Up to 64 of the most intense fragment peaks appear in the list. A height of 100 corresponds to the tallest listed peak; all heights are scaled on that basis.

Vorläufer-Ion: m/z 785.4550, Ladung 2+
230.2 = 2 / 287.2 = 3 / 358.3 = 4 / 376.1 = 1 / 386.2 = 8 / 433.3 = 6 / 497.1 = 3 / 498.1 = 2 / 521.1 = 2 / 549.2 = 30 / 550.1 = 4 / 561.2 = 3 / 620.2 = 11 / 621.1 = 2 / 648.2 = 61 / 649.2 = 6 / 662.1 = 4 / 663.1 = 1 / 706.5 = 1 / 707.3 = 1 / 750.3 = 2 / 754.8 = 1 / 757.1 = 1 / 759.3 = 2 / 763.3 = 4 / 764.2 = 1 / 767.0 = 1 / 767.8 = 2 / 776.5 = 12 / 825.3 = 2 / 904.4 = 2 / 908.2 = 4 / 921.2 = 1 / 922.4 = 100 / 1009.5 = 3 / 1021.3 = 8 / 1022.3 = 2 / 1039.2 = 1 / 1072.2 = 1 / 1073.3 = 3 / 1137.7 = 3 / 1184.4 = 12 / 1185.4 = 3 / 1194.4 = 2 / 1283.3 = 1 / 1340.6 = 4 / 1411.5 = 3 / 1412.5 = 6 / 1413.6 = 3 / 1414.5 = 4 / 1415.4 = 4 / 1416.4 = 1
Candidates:
1. [TMT6plex]-GVYVPYTQGK[TMT6plex], probability 0.99
Modified residues: a TMT 6/10/11-plex tag on the N-terminus and a TMT 6/10/11-plex tag on K10 | Calculated mass: 1568.8968 Da | Precursor mass error: -0.9 ppm | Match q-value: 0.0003 | Measured neutral mass: 1568.895 Da
Fragment matches: y_1 at 376.1 | y_2 at 433.3 | y_3 at 561.2 | y_4 at 662.1 | y_6 at 922.4 | y_7 at 1021.3 | y_8 at 1184.4 | b_1 at 287.2 | b_2 at 386.2 | b_3 at 549.2 | b_4 at 648.2 | b_6 at 908.2 | b_7 at 1009.5 | b_8 at 1137.7 | a_3 at 521.1 | a_4 at 620.2 | p-H2O(2+) at 776.5 | b_3 isotope at 550.1 | b_4 isotope at 649.2 | y_4 isotope at 663.1 | y_7 isotope at 1022.3 | y_8 isotope at 1185.4

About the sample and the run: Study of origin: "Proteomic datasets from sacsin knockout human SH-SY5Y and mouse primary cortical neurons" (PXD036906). The analysed material came from Mus musculus. The proteins had been digested by trypsin. Tandem mass spectra were obtained by CID. Fragments were measured at unit resolution, so match them within 0.5 m/z.